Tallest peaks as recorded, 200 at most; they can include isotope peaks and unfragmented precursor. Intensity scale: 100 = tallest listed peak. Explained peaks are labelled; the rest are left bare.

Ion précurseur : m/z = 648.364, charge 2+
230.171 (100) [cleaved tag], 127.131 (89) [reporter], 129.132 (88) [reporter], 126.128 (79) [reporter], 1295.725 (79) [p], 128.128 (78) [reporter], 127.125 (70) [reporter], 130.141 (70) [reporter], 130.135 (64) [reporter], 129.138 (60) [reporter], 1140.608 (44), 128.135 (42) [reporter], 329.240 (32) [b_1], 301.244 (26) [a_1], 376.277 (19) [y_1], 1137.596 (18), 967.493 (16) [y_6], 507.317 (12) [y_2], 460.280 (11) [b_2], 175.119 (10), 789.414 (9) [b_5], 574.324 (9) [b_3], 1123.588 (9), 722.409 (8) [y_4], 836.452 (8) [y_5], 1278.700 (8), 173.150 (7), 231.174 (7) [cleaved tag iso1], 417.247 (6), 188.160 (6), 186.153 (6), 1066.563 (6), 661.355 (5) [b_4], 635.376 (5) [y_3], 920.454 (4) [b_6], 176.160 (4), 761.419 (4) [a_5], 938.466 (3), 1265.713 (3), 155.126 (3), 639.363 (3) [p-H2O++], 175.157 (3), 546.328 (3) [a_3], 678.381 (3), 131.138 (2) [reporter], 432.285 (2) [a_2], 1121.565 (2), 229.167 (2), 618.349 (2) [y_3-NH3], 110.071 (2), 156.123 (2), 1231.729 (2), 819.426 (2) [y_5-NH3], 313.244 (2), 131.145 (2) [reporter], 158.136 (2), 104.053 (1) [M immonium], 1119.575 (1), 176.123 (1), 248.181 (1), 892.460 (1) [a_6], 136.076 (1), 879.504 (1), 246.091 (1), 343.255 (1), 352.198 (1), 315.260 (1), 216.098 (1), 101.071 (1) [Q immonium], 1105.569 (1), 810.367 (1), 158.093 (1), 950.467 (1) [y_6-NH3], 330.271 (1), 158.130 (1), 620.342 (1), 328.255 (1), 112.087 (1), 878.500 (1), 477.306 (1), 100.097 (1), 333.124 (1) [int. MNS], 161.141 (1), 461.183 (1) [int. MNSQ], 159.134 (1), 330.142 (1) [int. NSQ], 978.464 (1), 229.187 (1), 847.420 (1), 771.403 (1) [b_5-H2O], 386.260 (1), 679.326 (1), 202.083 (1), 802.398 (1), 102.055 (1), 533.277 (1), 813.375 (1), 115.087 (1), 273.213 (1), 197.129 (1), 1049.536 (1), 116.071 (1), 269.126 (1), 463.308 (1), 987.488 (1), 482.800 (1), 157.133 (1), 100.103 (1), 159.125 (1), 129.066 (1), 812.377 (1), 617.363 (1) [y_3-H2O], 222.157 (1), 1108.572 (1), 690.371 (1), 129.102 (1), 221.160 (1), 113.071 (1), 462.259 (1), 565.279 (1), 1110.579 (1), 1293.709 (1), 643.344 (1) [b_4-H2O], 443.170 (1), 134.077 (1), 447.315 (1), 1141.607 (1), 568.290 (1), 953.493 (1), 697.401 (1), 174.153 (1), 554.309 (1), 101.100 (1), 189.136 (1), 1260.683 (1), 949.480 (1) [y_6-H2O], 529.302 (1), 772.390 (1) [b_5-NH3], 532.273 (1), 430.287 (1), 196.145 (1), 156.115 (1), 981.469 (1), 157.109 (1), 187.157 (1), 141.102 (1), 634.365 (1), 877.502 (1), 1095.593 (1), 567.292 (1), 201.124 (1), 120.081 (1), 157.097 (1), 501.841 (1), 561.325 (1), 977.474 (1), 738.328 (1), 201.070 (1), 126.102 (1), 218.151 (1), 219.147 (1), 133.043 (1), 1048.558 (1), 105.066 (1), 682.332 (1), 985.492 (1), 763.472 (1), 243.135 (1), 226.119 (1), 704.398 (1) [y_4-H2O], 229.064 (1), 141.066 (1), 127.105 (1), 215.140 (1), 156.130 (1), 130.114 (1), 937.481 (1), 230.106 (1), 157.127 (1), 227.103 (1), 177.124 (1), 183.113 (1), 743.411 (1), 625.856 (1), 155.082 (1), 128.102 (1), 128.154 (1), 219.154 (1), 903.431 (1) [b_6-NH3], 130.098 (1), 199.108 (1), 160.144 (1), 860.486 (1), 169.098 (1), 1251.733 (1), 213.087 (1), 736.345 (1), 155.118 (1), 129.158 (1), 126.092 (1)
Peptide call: [TMT6plex]-VMNSQMK[TMT6plex]
Probability correct: 0.99
Also possible: -
Mods: a TMT 6/10/11-plex tag on the N-terminus and a TMT 6/10/11-plex tag on K7 | Molecular formula: C49[13C]8H100N12[15N]2O15S2 | Share of listed intensity explained: 82% | Bonds covered: 6 of 6 | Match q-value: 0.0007

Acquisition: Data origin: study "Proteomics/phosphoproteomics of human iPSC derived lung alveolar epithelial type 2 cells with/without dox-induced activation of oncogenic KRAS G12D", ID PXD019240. Sample from Homo sapiens. The sample: strain: iPSC line with NKX2-1 GFP and SFTPC tdTomato reporters; material: iPSC-derived alveolar epithelial type 2 cells; genotype: doxycycline-inducible KRAS G12D in AAVS1; extract: whole proteome; tmt mix: doxycycline vs vehicle. The proteins were cleaved with trypsin. Tandem mass spectra were obtained on Q Exactive HF-X. These are deconvoluted peaks, so an ion of higher charge, the precursor included, can appear at its 1+ m/z.